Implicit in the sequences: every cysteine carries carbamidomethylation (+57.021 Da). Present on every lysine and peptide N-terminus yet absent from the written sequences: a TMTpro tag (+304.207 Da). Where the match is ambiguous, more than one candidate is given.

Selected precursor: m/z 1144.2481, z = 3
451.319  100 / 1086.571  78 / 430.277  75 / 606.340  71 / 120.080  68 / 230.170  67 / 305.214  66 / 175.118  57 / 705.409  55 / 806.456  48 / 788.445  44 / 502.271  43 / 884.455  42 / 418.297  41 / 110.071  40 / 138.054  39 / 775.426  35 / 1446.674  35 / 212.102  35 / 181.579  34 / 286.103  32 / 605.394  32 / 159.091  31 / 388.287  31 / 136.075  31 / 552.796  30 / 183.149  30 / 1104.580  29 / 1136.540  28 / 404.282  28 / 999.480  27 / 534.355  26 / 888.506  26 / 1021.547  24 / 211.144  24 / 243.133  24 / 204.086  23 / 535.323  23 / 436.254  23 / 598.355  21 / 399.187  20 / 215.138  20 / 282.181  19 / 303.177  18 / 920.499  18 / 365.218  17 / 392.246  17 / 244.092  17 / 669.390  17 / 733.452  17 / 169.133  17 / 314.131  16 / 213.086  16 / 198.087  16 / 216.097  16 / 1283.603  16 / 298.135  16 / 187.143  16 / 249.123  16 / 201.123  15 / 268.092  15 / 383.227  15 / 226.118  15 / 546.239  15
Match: SVDVTNTTFLLM[Oxidation]AASIYFHDQNPDAALR
Est. probability: 90%
Modified residues: oxidation on M12
Chemical formula: C146[13C]7H237N37[15N]2O48S
Calculated mass: 3429.7199 Da
Error: +0.7 ppm
Backbone bonds with an ion: 13 of 27
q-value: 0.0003
Protein's organism: Mus musculus
Observed mass: 3429.722 Da
Order taken from the database: V2-D3, T8-I16, Q21-D24, A25-L27
Peaks accounted for:
451.319  100 unassigned / 1086.571  78 unassigned / 430.277  75 y4 / 606.340  71 b3 / 120.080  68 Imm-F / 230.170  67 unassigned / 305.214  66 tag ion / 175.118  57 y1 / 705.409  55 b4 / 806.456  48 b5 / 788.445  44 b5-H2O / 502.271  43 unassigned / 884.455  42 y8 / 418.297  41 unassigned / 110.071  40 Imm-H / 138.054  39 unassigned / 775.426  35 unassigned / 1446.674  35 y12 / 212.102  35 unassigned / 181.579  34 unassigned / 286.103  32 unassigned / 605.394  32 unassigned / 159.091  31 unassigned / 388.287  31 unassigned / 136.075  31 Imm-Y / 552.796  30 unassigned / 183.149  30 unassigned / 1104.580  29 b8-H2O / 1136.540  28 y10 / 404.282  28 unassigned / 999.480  27 y9 / 534.355  26 unassigned / 888.506  26 unassigned / 1021.547  24 b7 / 211.144  24 unassigned / 243.133  24 unassigned / 204.086  23 unassigned / 535.323  23 unassigned / 436.254  23 unassigned / 598.355  21 unassigned / 399.187  20 unassigned / 215.138  20 unassigned / 282.181  19 unassigned / 303.177  18 unassigned / 920.499  18 b6 / 365.218  17 unassigned / 392.246  17 b1 / 244.092  17 unassigned / 669.390  17 unassigned / 733.452  17 unassigned / 169.133  17 unassigned / 314.131  16 unassigned / 213.086  16 unassigned / 198.087  16 unassigned / 216.097  16 unassigned / 1283.603  16 y11 / 298.135  16 unassigned / 187.143  16 unassigned / 249.123  16 unassigned / 201.123  15 unassigned / 268.092  15 unassigned / 383.227  15 unassigned / 226.118  15 unassigned / 546.239  15 unassigned

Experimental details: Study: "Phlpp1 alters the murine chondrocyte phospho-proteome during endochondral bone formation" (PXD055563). Sampled organism(s): Mus musculus. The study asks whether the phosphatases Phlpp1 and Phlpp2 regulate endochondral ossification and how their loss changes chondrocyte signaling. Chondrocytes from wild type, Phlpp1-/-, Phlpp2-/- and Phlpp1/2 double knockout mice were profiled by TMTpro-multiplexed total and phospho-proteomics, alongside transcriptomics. The sample: material: chondrocytes; extract: total protein (unenriched); fraction: 01. Proteolytic enzyme: trypsin. For these measurements the instrument was Orbitrap Fusion Lumos.